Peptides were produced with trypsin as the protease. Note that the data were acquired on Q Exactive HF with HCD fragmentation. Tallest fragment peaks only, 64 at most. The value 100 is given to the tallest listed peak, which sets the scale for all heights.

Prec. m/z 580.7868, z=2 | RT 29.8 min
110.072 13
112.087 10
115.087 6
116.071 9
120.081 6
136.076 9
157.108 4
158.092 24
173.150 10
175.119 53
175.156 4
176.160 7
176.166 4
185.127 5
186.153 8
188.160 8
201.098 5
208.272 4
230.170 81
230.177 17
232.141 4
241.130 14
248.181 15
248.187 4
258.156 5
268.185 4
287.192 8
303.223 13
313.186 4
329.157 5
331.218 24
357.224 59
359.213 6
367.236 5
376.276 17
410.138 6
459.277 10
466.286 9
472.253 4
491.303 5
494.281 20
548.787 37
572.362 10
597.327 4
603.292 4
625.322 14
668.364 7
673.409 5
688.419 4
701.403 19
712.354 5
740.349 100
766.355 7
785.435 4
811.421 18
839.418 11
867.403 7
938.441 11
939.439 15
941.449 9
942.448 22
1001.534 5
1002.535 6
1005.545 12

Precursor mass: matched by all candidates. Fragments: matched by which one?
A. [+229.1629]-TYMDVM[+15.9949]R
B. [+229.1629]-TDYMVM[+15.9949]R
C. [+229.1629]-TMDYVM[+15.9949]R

Best fit: A
How many b and y ions does each candidate match? 6 for A, 4 for B and 4 for C.

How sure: near certain
Peak assignments:
112.087: imm(R-NH3)
136.076: imm(Y)
157.108: y1-H2O
158.092: y1-NH3
175.119: y1
230.170: cleaved tag
258.156: y2-CH4SO
303.223: a1
331.218: b1
357.224: y3-CH4SO
410.138: int. YMD
466.286: a2
472.253: y4-CH4SO
494.281: b2
548.787: prec-CH4SO(2+)
597.327: a3
603.292: y5-CH4SO
625.322: b3
712.354: a4
740.349: b4
766.355: y6-CH4SO
811.421: a5
839.418: b5